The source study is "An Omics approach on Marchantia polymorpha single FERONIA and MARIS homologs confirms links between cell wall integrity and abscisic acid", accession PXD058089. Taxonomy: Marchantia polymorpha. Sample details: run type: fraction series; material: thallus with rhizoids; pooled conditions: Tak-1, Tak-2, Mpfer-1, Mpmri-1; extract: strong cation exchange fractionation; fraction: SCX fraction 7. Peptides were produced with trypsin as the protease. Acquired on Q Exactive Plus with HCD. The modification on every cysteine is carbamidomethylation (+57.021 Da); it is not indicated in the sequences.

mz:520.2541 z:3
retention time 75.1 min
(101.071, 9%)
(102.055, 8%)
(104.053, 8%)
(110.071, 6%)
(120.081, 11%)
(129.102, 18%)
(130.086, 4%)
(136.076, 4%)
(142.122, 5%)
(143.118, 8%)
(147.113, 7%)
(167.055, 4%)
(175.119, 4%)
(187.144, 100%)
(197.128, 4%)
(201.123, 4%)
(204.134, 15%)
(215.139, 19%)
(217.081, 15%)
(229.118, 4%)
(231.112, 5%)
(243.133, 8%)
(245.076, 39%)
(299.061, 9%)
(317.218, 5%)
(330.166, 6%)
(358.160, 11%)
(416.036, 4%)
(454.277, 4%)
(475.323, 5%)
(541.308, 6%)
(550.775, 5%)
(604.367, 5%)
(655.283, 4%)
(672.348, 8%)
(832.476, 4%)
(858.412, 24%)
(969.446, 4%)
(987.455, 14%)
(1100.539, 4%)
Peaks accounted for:
147.113  y1 +K
475.323  y4 +SLK
604.367  y5 +E
832.476  y7 +DI
129.102  y1-H2O
130.086  y1-NH3
102.055  immonium E
104.053  immonium M
136.076  immonium Y
Shortlist:
1. MGLDYM(ox)DIESLKK (low, 60%)
2. M(ox)GLDYMDIESLKK (very low, 30%)
The site of the modification is ambiguous.
Likely interfering peptide: TIDELEGEMSHLGK, charge 3, m/z 520.25; its peaks: y2 204.134, b2 215.139, y3 317.218, b3 330.166, y4 454.277, y5 541.308, y6 672.348, y8 858.412, y9 987.455, y10 1100.539